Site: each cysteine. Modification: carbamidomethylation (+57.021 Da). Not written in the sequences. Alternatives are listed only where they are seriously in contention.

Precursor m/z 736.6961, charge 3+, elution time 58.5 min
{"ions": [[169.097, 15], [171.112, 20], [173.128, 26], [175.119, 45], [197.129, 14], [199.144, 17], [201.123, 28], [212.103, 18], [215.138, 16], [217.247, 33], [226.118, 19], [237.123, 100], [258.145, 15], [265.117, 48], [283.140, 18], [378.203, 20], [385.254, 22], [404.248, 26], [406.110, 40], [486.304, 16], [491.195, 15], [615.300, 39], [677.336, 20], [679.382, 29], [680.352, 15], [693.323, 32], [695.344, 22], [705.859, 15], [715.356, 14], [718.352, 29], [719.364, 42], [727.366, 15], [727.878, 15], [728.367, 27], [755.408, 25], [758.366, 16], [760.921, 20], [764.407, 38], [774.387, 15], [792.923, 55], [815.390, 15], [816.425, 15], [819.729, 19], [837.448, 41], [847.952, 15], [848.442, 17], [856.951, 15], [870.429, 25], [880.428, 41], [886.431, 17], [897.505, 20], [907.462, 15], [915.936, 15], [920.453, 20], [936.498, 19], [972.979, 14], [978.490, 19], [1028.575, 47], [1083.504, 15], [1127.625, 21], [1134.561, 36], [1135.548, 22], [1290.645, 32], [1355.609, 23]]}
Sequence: TYLAPAHVGSGAYGAVCSAIDK (highly likely)
Modifications: only the fixed ones; Elemental formula: C97H150N26O31S; Cleavages seen: 7 of 21; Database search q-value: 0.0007; From protein: Mitogen-activated protein kinase 13 (Mapk13, Q9Z1B7); Protein's organism: Mus musculus; Order not shown by the fragments: T1-Y2, P5-V8, G9-A12, G14-V16, C17-K22
Fragment assignments: y6+ at 693.323 | y9+ at 920.453 | y10+ at 1083.504 | y14+ at 1355.609 | y18++ at 880.428 | y19++ at 915.936 | b2+ at 265.117 | b3+ at 378.203 | y5-H2O++ at 258.145 | y7-H2O+ at 774.387 | a2+ at 237.123

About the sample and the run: The sample material stems from Mus musculus. Digestion of the proteins employed trypsin. The peptide ions were fragmented by HCD.